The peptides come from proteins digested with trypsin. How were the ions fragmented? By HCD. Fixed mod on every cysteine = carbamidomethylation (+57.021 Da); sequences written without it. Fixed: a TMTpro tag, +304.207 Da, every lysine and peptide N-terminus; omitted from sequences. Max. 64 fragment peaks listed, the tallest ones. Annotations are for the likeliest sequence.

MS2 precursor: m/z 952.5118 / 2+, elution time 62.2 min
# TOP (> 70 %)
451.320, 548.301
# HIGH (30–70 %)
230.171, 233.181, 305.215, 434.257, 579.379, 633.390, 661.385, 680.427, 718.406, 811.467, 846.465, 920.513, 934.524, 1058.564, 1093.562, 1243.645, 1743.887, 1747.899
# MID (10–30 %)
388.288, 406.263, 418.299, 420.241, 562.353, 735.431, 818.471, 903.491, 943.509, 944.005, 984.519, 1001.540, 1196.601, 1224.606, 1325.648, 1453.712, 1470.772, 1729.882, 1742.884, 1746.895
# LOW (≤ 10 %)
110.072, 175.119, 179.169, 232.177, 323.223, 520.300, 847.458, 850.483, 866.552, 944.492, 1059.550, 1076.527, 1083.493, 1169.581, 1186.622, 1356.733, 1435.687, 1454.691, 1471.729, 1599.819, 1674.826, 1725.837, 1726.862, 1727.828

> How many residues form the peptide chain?
11 residues.

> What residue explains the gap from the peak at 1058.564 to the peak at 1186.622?
The spacing comes out at 128.058. That corresponds to glutamine (Q), residue mass 128.059.

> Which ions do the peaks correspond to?
tag ion at 305.215, a1 at 406.263, b1 at 434.257, y1 at 451.320, a2 at 520.300, b2 at 548.301, y2-17 at 562.353, y2 at 579.379, a3 at 633.390, b3 at 661.385, y3 at 680.427, b4 at 718.406, y4 at 811.467, a5 at 818.471, b5 at 846.465, b6 at 903.491, parent-18^2+ at 943.509, parent-17^2+ at 944.005, y5-17 at 984.519, y5 at 1001.540, y6 at 1058.564, b7-17 at 1076.527, b7 at 1093.562, y7 at 1186.622, a8 at 1196.601, b8 at 1224.606, y8 at 1243.645, b9 at 1325.648, y9 at 1356.733, b10-18 at 1435.687, b10 at 1453.712, y10 at 1470.772

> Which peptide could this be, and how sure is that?
ENLGQGW(+3.99)MTQK
P(correct): 90%

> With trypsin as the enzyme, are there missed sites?
No, none.